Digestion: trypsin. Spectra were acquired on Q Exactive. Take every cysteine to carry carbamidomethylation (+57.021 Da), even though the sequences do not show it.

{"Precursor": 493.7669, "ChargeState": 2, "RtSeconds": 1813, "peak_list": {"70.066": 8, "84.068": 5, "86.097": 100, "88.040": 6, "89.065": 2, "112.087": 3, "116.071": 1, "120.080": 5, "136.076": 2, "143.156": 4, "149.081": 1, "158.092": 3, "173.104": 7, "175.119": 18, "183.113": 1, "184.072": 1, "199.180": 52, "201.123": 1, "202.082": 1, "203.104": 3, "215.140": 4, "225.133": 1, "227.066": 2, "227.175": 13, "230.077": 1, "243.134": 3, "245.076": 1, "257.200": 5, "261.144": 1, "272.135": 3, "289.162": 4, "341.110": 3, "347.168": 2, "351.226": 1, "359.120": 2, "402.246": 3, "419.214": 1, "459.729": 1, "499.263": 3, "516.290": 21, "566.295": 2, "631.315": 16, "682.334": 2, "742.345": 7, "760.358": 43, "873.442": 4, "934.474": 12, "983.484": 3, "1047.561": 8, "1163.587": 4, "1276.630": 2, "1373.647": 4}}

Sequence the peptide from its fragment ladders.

The precursor, m/z 493.7669 with charge state 2+, has neutral mass 985.519 Da.

With water plus a proton (19.018) as the starting point, the y ladder from the C-terminus reads:
y1 175.119: +156.101 = R
y2 289.162: +114.043 = N
y3 402.246: +113.084 = L/I
y4 516.290: +114.044 = N
y5 631.315: +115.025 = D
y6 760.358: +129.043 = E
y7 873.442: +113.084 = L/I
MH+ exceeds the last y ion by 113.08, corresponding to L/I

LLEDNLNR is the matched peptide, and its calculated mass is 985.519 Da. These steps cannot tell L from I.

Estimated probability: 0.99
Ion assignments:
86.097 → L/I immonium
88.040 → D immonium
112.087 → R-NH3 immonium
158.092 → y1-NH3
175.119 → y1
199.180 → a2
202.082 → DN-CO internal
215.140 → LE-CO internal
227.066 → ED-H2O internal
227.175 → b2
230.077 → DN internal
243.134 → LE internal
245.076 → ED internal
272.135 → y2-NH3
289.162 → y2
341.110 → EDN-H2O internal
359.120 → EDN internal
402.246 → y3
499.263 → y4-NH3
516.290 → y4
631.315 → y5
742.345 → y6-H2O
760.358 → y6
873.442 → y7